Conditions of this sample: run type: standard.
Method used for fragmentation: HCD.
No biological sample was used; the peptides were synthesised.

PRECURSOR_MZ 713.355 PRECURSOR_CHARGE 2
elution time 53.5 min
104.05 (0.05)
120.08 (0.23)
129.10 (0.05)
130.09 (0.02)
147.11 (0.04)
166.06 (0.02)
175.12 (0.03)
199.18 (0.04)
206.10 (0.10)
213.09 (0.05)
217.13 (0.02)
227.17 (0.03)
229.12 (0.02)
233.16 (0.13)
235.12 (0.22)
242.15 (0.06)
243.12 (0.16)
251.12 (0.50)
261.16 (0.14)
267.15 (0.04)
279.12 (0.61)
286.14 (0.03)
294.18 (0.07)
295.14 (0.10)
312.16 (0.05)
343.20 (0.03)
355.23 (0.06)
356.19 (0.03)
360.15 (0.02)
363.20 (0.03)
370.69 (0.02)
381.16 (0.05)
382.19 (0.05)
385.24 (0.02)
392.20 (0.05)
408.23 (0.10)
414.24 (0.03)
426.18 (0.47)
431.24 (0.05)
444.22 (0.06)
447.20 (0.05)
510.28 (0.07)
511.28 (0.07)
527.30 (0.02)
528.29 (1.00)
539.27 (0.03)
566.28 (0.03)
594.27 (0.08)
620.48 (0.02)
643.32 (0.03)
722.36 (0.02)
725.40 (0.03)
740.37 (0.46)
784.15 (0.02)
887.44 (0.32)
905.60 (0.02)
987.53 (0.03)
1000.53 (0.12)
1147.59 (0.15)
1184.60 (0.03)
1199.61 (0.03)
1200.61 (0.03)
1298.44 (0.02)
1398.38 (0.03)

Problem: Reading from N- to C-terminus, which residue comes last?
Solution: K = lysine.

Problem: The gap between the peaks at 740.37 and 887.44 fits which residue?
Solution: The observed gap, 147.07, agrees with the residue mass of phenylalanine (F), 147.07.

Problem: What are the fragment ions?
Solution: 104.05 [M immonium], 120.08 [F immonium], 129.10 [y1-H2O], 130.09 [y1-NH3], 147.11 [y1], 213.09 [int(PD)], 233.16 [int(FL-CO)], 235.12 [int(PH)], 251.12 [a2], 261.16 [int(FL)], 267.15 [int(FF-CO)], 279.12 [b2], 294.18 [y2], 295.14 [int(FF)], 360.15 [int(FPD)], 370.69 [y6++], 382.19 [int(PHF)], 408.23 [int(FFL)], 426.18 [b3], 431.24 [y3], 444.22 [y7++], 447.20 [int(PDPH)], 510.28 [y4-H2O], 511.28 [a4], 528.29 [y4], 539.27 [b4], 594.27 [int(PDPHF)], 643.32 [y5], 722.36 [y6-H2O], 740.37 [y6], 887.44 [y7], 1000.53 [y8], 1147.59 [y9]

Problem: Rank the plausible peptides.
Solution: MFFLFPDPHFK
Certainty: 99%
Alternatives: none found

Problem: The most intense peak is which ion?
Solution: The identity of the m/z 528.29 peak is y4: the last 4 residues (PHFK), charge 1+.

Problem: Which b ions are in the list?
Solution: b2, b3 and b4.